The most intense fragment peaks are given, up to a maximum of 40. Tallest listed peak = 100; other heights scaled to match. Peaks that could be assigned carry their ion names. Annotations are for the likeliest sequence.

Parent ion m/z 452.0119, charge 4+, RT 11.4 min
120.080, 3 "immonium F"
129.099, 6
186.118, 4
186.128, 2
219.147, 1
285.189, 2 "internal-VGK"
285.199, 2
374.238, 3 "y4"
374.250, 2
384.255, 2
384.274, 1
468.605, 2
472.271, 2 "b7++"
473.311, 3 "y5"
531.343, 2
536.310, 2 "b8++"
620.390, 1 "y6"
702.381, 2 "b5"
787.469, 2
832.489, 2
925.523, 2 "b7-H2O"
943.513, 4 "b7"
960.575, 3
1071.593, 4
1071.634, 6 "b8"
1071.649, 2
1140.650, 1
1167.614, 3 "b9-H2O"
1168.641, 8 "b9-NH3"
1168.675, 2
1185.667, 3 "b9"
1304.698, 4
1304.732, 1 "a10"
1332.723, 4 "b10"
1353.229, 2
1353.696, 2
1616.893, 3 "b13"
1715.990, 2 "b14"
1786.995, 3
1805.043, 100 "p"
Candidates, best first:
  QRRFNLQKNFVGKVA | 99%
Calculated mass: 1804.0220 Da; Error: -1.9 ppm; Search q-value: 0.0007; Protein match: Cochlin (COCH, O43405); Taxon: Homo sapiens; Precursor neutral mass: 1804.018 Da; Order not fixed by the main ion series: Q1-N5, L6-Q7, G12-K13

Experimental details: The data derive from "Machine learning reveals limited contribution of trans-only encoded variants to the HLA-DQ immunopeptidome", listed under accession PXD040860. The analysed material came from Homo sapiens. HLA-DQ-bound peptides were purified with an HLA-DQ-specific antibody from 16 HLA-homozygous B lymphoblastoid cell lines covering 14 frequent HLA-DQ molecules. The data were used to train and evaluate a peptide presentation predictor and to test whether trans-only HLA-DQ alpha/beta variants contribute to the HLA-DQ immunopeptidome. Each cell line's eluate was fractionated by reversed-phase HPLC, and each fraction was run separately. Sample details: run type: fraction series; strain: IHW09031; material: HLA-homozygous B lymphoblastoid cells; medium: RPMI with 15% fetal bovine serum and sodium pyruvate; extract: HLA-DQ-bound peptides (SPVL3 antibody affinity eluate); fraction: RP-HPLC fraction 20. A protease was not used on the sample before the peptides were measured. The instrument in this experiment was TripleTOF 5600.